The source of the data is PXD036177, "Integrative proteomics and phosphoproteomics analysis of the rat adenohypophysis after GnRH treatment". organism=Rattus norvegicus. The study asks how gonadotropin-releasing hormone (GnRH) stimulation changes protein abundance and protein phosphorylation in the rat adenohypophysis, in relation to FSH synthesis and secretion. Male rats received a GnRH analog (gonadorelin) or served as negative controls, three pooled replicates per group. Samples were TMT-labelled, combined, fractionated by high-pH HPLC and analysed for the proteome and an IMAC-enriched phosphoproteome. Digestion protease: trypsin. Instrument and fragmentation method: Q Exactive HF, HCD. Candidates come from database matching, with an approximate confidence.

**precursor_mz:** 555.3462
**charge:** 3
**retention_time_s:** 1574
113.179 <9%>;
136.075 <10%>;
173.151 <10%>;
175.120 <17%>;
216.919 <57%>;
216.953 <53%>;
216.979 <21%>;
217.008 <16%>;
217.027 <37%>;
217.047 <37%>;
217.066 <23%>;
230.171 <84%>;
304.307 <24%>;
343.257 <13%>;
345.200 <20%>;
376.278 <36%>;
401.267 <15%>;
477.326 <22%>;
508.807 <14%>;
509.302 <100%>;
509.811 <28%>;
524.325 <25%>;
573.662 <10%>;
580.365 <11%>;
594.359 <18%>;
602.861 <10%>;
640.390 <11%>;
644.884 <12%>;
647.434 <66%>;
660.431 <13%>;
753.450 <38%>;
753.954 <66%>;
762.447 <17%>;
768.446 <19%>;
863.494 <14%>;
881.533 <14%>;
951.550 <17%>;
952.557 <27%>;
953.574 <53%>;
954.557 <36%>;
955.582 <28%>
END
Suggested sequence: (tmt)-DK(tmt)VTDGITK(tmt)
Match probability: 99%
Alternative assignments: none in contention
Mods: a TMT 6/10/11-plex tag on the N-terminus, a TMT 6/10/11-plex tag on K2 and a TMT 6/10/11-plex tag on K9 | Elemental formula: C65[13C]12H133N14[15N]3O22 | Theoretical neutral mass: 1663.0125 Da | Explained intensity: 32% | Backbone bonds with an ion: 5 of 8 | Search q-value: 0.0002 | From protein: Microtubule-associated protein 2 (Map2, P15146) | Position in protein: 1532-1540 | Observed mass: 1663.017 Da
Assigned peaks: 376.278: y1; 477.326: y2; 647.434: y4; 345.200: b1; 401.267: b3^2+; 509.302: b5^2+; 594.359: b7^2+; 644.884: b8^2+; 230.171: tag ion